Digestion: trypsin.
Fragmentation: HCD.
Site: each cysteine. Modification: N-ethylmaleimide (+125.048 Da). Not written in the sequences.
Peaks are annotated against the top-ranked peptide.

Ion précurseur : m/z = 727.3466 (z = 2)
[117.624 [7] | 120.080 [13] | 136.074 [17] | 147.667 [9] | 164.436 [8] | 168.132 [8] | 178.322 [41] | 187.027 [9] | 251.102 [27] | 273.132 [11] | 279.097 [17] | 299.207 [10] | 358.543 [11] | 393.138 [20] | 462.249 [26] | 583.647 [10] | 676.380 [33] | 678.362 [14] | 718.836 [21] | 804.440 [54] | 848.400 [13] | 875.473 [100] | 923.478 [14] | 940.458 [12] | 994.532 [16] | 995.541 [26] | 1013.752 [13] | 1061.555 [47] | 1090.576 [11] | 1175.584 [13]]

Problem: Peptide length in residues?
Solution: Number of residues: 12.

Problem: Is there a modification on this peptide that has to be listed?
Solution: No, none.

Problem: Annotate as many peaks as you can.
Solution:
y8	875.473
y7	804.440
y9	1061.555
y6	676.380
a2	251.102
y4	462.249
precursor-NH3 2+	718.836
b3	393.138
Y immonium	136.074
b2	279.097
y10	1175.584

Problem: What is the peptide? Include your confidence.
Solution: DYNWAQTLGMVR - 99%

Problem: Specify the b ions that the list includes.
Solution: b2 and b3.